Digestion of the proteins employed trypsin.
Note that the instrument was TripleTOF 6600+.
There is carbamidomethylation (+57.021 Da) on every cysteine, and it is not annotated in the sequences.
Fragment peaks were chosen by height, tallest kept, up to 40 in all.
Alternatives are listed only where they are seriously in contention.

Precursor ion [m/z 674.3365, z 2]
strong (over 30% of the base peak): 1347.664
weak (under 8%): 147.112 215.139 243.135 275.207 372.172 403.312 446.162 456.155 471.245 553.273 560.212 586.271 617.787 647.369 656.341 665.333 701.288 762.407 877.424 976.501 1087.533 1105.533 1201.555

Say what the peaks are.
{"147.112": "y1", "215.139": "a2", "243.135": "b2", "275.207": "y2", "372.172": "b3", "471.245": "b4", "553.273": "y9++", "586.271": "b5", "617.787": "y10++", "647.369": "y5", "665.333": "precursor-H2O++", "701.288": "b6", "762.407": "y6", "877.424": "y7", "976.501": "y8", "1087.533": "y9-H2O", "1105.533": "y9", "1201.555": "b10", "1347.664": "precursor"}

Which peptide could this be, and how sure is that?
#1 LEEVDDEDKKK (near certain, 99%)

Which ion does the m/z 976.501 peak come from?
It is y8 at m/z 976.501: the last 8 residues (VDDEDKKK), charge 1+.